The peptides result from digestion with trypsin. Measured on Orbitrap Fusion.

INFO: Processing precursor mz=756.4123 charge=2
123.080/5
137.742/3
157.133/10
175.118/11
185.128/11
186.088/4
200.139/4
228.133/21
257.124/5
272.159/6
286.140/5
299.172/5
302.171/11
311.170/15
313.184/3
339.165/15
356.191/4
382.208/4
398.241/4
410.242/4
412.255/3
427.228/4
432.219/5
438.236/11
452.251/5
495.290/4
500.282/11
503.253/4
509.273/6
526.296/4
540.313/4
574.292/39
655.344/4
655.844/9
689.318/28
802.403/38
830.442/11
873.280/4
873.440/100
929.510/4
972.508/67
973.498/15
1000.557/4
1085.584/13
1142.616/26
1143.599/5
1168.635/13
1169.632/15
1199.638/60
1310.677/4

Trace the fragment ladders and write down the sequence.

Precursor (2+) at m/z 756.4123: neutral mass 1510.810 Da.

y series, read from the C-terminus, starting from water plus a proton (19.018):
y1 175.118: +156.100 = R
y 432.219: +257.101 = a gap that fits A + W, or E + Q (order open)
y 503.253: +71.034 = A
y 574.292: +71.039 = A
y 689.318: +115.026 = D
y 802.403: +113.085 = L/I
y 873.440: +71.037 = A
y 972.508: +99.068 = V
y 1085.584: +113.076 = L/I
y 1142.616: +57.032 = G
y 1199.638: +57.022 = G
The whole peptide (MH+) lies 312.18 above the last y ion, matching a stretch that the mass alone does not identify

In the b series, reading runs from the N-terminus and begins at a proton (1.007):
b2 185.128: +184.121 = a gap that fits A + L/I (order open)
b3 313.184: +128.056 = Q
b 427.228: +114.044 = a gap consistent with N, or G + G
b 540.313: +113.085 = L/I

Combined: [gap 184.121]QGGLVALDAA[gap 257.101]R. These steps give only the mass of each gap. Leu and Ile weigh the same, so both are written L.

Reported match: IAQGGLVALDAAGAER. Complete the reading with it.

184.121: IA, 184.121 by calculation
257.101: GAE, 257.101 by calculation
Its calculated mass is 1510.810 Da, and the precursor gives 1510.810.

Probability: 99%
Peak identities: y9 = 873.44, y10 = 972.51, y13 = 1199.64, y6 = 574.29, y8 = 802.40, y7 = 689.32, y12 = 1142.62, int GGL = 228.13, y11 = 1085.58, b2 = 185.13, y1 = 175.12, a2 = 157.13, y4 = 432.22, int AQG = 257.12, y14-H2O^2+ = 655.34, b6 = 540.31, int QGGL = 356.19, y5 = 503.25, y14-NH3 = 1310.68, b5 = 427.23, int QG = 186.09, b3 = 313.18